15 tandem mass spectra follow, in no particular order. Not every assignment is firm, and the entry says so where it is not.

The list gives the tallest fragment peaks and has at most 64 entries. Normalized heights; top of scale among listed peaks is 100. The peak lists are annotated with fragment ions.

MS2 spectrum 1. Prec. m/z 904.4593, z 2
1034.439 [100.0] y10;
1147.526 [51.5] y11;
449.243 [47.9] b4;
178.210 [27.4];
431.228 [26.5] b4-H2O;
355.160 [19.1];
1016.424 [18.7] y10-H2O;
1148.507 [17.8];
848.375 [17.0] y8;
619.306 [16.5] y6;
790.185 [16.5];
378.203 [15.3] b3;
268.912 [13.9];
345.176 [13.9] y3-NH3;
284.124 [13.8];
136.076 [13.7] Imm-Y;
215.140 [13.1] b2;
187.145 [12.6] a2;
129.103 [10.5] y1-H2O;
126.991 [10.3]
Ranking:
- TIYALVLGENN(+0.98)AADQSK: moderate
- TIYALVLGEN(+0.98)NAADQSK: very weak
The fragments leave the site open.

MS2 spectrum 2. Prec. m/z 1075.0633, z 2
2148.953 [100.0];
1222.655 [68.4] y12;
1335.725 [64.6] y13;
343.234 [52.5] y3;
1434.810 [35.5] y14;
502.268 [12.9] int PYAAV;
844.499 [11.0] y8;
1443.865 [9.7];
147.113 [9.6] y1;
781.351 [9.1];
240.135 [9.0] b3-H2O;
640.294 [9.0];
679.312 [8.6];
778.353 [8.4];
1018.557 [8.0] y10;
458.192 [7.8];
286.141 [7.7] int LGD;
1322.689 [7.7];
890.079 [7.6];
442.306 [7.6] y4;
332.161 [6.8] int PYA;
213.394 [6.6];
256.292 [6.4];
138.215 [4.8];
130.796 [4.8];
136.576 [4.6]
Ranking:
- GSLGDN(+0.98)GLVLGFSSPYAAVPVK: strong
Calculated monoisotopic mass: 2148.1103 Da | Bond coverage: 8 of 21

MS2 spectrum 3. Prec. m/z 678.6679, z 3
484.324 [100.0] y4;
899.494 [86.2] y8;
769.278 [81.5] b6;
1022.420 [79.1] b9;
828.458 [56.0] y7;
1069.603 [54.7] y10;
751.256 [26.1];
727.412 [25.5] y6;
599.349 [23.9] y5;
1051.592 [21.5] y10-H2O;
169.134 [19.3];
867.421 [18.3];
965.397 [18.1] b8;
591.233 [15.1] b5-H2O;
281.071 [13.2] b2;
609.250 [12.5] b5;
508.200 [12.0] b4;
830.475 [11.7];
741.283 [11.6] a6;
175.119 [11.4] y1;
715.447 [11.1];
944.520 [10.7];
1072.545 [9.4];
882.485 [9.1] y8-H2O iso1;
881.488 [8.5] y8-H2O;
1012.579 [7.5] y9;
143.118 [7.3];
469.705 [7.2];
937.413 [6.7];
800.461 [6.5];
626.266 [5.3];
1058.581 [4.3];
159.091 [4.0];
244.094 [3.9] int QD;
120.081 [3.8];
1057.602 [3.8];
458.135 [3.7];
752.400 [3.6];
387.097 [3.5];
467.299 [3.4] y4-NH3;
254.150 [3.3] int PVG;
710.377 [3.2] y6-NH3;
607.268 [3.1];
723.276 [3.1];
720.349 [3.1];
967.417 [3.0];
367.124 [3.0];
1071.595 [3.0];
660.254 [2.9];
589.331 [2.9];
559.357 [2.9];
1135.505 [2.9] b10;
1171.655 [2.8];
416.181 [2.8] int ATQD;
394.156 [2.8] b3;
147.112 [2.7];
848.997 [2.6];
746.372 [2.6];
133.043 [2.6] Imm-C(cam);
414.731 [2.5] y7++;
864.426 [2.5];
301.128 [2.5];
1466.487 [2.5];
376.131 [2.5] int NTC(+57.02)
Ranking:
- C(+39.99)HLNTC(+57.02)PVGIATQDPVLR: moderate

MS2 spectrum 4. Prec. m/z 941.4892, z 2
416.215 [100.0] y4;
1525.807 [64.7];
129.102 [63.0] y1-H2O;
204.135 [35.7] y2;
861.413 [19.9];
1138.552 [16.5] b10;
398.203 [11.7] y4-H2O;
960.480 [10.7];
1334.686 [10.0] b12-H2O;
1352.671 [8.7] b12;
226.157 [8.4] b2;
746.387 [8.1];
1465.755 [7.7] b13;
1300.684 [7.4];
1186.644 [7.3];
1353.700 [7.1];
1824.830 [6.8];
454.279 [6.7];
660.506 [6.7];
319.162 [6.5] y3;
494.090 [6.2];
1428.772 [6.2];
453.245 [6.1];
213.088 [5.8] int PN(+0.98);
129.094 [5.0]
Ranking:
- KPTFEVTDGYLTIPN(+0.98)GK isolated at M+1: moderate

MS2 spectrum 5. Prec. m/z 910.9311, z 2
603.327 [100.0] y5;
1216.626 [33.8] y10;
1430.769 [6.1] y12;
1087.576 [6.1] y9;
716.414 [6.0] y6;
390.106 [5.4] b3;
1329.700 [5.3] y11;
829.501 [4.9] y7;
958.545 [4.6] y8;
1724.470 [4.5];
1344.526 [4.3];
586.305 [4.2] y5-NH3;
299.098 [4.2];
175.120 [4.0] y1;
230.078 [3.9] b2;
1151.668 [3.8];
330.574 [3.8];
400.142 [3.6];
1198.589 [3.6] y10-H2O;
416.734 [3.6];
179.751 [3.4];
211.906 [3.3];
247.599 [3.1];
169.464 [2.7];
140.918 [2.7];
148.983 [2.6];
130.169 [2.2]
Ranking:
- NDC(+57.02)TLEEELLPPAYR isolated at M+1: very strong
Calculated monoisotopic mass: 1818.8458 Da | Bond coverage: 10 of 14 | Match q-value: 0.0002

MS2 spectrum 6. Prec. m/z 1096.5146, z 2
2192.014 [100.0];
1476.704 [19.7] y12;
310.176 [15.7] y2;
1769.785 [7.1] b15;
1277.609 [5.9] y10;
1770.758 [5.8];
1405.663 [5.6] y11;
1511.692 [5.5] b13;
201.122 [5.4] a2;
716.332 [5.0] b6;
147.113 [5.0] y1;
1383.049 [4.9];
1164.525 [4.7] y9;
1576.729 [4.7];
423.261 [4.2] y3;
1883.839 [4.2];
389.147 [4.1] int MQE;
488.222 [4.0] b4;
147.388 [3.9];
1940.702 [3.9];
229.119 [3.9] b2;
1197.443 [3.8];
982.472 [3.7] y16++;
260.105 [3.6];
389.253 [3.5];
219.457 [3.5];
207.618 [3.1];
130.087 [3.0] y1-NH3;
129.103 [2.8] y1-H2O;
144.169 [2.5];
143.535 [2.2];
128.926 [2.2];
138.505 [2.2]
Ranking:
- EVMQEVAQLAQFDEELYK with a sodium ion in place of a proton (+21.982 Da) (unlocalised): strong

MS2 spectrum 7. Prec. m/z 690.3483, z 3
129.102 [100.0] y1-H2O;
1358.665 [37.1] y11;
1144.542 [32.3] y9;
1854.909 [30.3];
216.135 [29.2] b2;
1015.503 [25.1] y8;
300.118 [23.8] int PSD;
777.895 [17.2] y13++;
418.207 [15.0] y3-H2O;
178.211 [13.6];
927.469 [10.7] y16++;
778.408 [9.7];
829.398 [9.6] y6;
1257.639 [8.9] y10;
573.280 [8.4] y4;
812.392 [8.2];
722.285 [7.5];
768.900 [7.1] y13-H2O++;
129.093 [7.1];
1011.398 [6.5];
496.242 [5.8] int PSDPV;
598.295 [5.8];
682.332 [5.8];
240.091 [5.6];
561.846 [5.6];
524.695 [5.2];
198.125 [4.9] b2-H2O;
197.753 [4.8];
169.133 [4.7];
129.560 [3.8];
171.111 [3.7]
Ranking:
- SKPSDPVTLESVQQHW(+15.99)SK: very weak

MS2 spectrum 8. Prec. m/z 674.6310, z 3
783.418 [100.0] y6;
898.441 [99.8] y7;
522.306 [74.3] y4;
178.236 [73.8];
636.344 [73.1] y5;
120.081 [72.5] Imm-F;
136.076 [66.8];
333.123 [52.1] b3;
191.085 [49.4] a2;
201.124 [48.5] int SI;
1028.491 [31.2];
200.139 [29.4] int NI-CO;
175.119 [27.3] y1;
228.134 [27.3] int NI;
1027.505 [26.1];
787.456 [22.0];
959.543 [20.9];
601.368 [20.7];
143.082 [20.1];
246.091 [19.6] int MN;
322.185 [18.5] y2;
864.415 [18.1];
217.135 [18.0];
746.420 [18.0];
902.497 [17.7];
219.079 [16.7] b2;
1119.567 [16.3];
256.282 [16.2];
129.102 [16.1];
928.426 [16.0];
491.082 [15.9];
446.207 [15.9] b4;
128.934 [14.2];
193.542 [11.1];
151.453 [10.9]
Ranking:
- SMNIMGMNNEDFNSIFR isolated at M+2: very strong
Calculated monoisotopic mass: 2018.8649 Da | Bond coverage: 9 of 16 | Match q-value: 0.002

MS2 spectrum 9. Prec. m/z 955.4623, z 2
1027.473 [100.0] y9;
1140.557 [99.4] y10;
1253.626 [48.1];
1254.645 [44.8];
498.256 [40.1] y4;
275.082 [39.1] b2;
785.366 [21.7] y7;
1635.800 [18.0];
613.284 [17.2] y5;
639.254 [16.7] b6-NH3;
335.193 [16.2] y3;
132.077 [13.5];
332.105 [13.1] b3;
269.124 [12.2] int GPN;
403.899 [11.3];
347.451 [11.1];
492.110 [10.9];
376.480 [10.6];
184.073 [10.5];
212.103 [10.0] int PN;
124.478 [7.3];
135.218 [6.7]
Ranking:
- NC(+57.02)GPNLLLNQTADYSTK isolated at M+1: very strong
Calculated monoisotopic mass: 1907.9047 Da | Bond coverage: 8 of 16 | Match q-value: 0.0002

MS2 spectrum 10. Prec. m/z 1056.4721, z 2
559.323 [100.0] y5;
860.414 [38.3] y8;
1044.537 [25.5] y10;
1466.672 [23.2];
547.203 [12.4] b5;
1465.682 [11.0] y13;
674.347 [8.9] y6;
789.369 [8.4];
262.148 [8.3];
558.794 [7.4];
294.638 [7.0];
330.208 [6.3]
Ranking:
- STDNEVC(+57.02)NFAIADDPSISR isolated at M+1: strong
Calculated monoisotopic mass: 2109.9273 Da | Bond coverage: 6 of 18 | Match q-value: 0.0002

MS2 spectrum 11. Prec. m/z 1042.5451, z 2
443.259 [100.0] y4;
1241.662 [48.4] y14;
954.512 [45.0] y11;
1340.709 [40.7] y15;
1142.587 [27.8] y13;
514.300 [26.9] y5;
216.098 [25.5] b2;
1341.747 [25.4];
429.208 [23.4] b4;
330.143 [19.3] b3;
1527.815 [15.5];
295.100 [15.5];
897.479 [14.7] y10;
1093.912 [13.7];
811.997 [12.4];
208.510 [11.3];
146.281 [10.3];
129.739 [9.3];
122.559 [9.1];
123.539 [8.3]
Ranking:
- SQNVQSVVVTSGPASGAAPAQK isolated at M+1: strong
Calculated monoisotopic mass: 2082.0705 Da | Bond coverage: 10 of 21 | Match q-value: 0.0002

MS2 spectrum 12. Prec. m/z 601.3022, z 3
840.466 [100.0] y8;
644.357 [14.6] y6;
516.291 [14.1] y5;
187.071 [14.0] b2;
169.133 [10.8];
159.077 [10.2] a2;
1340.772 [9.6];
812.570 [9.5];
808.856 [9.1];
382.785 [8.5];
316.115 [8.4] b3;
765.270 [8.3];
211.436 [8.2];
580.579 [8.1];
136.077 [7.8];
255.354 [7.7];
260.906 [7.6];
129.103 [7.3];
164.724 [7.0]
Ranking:
- GEEVSQAM(+15.99)IPVQAQAAR isolated at M+1: strong
Calculated monoisotopic mass: 1799.8836 Da | Bond coverage: 5 of 16 | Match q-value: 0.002

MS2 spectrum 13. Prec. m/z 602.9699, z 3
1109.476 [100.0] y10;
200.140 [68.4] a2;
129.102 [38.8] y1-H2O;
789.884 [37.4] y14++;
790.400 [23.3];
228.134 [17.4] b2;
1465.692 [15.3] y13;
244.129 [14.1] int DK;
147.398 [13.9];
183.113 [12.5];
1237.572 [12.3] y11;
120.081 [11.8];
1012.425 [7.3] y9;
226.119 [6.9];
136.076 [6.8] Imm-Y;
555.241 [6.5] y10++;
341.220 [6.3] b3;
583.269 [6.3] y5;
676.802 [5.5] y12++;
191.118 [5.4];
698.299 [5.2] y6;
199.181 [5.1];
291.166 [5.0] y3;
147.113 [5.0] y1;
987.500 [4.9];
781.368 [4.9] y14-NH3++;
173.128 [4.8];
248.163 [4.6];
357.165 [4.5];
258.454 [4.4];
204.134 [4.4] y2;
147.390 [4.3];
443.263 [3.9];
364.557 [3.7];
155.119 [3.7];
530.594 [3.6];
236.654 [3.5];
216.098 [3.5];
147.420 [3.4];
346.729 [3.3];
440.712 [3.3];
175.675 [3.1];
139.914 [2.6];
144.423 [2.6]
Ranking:
- NLLLDKPNAEDEYSGK isolated at M+1: very strong
Calculated monoisotopic mass: 1804.8843 Da | Bond coverage: 11 of 15 | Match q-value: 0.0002

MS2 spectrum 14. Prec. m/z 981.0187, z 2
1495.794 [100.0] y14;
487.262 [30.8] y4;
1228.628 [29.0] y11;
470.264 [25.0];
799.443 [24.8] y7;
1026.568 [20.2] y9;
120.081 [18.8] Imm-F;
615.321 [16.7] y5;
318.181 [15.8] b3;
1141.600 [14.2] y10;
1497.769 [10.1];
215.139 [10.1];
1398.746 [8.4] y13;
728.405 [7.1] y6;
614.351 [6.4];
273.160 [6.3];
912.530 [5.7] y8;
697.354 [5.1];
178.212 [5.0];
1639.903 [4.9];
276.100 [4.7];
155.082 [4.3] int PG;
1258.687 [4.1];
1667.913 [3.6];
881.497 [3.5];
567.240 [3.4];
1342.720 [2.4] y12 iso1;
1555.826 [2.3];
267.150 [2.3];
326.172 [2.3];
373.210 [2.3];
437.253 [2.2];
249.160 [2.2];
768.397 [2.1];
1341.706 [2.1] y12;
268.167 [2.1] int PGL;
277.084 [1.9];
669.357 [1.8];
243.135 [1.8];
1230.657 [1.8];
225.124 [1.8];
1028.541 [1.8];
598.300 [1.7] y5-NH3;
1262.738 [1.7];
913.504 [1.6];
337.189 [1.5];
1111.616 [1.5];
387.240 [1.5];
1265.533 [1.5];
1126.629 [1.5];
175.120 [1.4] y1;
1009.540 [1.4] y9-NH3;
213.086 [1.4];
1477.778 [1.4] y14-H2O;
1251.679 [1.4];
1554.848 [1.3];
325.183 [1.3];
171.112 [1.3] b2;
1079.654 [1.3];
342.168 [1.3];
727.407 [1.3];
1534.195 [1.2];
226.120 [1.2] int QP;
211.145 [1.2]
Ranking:
- IGFFPGLSDNIAIQPSQR isolated at M+1: very strong
Calculated monoisotopic mass: 1959.0214 Da | Bond coverage: 14 of 17 | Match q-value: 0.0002

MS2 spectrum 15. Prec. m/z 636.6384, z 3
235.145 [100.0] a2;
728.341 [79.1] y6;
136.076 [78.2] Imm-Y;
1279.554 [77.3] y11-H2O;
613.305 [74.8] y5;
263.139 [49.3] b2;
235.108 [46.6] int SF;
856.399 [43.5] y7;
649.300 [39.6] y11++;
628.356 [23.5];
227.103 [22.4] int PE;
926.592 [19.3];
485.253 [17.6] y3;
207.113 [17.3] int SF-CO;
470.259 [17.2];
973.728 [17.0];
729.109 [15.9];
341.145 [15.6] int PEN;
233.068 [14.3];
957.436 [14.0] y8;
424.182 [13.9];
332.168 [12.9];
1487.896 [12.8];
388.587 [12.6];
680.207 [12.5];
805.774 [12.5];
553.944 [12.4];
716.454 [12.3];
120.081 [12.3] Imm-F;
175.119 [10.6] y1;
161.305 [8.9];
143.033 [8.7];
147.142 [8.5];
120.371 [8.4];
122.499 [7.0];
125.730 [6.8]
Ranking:
- YVSFLPENTQDGAFYR isolated at M+1: very strong
Calculated monoisotopic mass: 1905.8897 Da | Bond coverage: 8 of 15 | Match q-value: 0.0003

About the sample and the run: Species listed for the study: Spodoptera frugiperda and Trichoplusia ni. The peptides result from digestion with trypsin. Fragments with a clear isotope pattern were recalculated as singly charged ions.